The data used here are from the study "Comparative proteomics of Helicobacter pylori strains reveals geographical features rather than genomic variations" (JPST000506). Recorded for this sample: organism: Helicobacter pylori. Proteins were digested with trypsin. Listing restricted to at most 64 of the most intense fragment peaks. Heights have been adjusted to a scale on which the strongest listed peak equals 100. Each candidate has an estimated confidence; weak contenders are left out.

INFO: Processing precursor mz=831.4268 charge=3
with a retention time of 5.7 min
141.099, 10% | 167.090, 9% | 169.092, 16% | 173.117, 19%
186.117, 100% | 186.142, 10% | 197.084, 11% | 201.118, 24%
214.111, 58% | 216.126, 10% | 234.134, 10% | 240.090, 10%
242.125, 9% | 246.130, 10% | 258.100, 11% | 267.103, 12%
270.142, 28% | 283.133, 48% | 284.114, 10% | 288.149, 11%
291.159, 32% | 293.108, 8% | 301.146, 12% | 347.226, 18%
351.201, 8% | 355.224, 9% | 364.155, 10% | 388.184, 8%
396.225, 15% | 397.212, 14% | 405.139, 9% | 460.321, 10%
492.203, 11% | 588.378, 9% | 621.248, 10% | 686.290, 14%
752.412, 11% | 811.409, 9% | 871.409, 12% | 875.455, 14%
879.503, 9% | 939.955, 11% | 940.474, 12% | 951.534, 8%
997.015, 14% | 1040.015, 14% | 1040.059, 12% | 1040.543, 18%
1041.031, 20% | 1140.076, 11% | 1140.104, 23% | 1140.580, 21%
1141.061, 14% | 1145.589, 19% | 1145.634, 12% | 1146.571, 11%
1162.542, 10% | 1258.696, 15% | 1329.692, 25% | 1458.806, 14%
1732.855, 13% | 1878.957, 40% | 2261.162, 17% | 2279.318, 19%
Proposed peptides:
- NVSLSIEQYEKIHEAYQILSK: good
PTMs: none
Elemental formula: C112H178N28O36
Calculated monoisotopic mass: 2491.2959 Da
Precursor mass error: -14.9 ppm
Cleavages seen: 9 of 20
Assigned peaks: 1878.957 y15, 1140.104 y19(2+), 347.226 y3, 2261.162 y19-18, 396.225 b4-18, 875.455 y14(2+), 397.212 b4-17, 1458.806 y12, 1040.059 y17(2+), 301.146 b3, 460.321 y4, 588.378 y5